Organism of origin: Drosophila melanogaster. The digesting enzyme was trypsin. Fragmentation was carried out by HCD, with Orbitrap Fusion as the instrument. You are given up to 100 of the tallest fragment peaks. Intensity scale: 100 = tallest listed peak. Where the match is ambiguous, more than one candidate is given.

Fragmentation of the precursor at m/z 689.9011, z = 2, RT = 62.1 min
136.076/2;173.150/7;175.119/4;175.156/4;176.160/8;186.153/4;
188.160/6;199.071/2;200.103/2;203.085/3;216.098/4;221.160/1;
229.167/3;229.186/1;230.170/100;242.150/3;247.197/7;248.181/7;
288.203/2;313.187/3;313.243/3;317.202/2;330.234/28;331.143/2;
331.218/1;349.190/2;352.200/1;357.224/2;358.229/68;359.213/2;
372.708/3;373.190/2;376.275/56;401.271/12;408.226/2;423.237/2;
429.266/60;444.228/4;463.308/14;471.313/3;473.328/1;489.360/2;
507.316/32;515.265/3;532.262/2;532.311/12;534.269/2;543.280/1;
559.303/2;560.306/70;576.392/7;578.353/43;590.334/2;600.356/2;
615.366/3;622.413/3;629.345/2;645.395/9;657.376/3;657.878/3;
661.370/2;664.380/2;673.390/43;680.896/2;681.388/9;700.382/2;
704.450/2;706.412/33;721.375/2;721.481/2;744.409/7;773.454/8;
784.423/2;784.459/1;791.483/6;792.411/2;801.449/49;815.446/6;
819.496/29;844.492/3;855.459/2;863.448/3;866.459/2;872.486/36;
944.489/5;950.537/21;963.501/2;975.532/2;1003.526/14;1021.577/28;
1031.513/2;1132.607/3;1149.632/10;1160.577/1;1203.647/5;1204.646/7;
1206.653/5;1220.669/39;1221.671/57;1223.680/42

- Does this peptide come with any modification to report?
  Yes. Reportable: a TMT 6/10/11-plex tag on the N-terminus and a TMT 6/10/11-plex tag on K8.

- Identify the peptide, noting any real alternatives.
  (+229.16)-QAMLQAMK(+229.16) (99%)

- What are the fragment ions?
  200.103 internal QA
203.085 internal AM
230.170 whole tag
242.150 internal LQ
313.187 internal LQA
330.234 a1
331.143 internal QAM
358.229 b1
373.190 internal MLQ
376.275 y1
401.271 a2
429.266 b2
444.228 internal AMLQ
507.316 y2
532.311 a3
543.280 b3-NH3
560.306 b3
578.353 y3
645.395 a4
673.390 b4
680.896 precursor-H2O²⁺
681.388 precursor-NH3²⁺
706.412 y4
773.454 a5
784.423 b5-NH3
801.449 b5
819.496 y5
844.492 a6
855.459 b6-NH3
872.486 b6
950.537 y6
975.532 a7
1003.526 b7
1021.577 y7

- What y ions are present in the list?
  y1, y2, y3, y4, y5, y6 and y7.

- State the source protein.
  Troponin T, skeletal muscle (up, P19351), residues 130 to 137 (shared; other genes: 1).

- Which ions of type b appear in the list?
  b1, b2, b3, b4, b5, b6 and b7.

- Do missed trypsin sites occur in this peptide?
  Zero.